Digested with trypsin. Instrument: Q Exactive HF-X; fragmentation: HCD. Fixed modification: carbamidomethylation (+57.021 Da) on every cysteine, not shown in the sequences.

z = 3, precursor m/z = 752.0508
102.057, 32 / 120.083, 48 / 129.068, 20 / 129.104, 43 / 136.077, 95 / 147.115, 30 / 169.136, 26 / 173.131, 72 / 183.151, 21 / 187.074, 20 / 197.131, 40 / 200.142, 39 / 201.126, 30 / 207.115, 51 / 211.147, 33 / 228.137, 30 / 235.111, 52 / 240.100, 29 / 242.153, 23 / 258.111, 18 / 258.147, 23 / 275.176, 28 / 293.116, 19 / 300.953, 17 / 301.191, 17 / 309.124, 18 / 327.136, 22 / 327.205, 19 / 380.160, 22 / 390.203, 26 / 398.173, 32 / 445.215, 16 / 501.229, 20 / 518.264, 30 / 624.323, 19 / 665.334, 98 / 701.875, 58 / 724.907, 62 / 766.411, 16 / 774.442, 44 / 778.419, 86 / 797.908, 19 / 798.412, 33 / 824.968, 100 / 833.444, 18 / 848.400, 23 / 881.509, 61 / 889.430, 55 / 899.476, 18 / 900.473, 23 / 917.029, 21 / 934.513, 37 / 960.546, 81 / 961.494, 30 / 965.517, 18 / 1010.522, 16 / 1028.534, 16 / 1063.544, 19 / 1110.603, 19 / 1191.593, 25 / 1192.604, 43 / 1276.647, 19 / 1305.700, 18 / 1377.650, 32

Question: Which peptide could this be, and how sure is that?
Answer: YALSFHEITEEGVLFQDQK
Reliability: near certain, 99%

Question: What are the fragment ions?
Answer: 102.06 [Imm-E], 120.08 [Imm-F], 129.10 [y1-H2O], 136.08 [Imm-Y], 147.12 [y1], 207.12 [a2], 235.11 [b2], 258.15 [y2-NH3], 275.18 [y2], 390.20 [y3], 518.26 [y4], 665.33 [y5], 778.42 [y6], 848.40 [b7], 934.51 [y8], 961.49 [b8], 1010.52 [y17++], 1191.59 [b10], 1192.60 [y10], 1377.65 [b12]

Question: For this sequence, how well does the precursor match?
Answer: Calc. m/z 752.0391, error +15.6 ppm.

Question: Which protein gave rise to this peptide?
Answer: Ribonuclease Z (rnz, A0AAW9K7B1, Carnobacterium maltaromaticum), residues 113 to 131.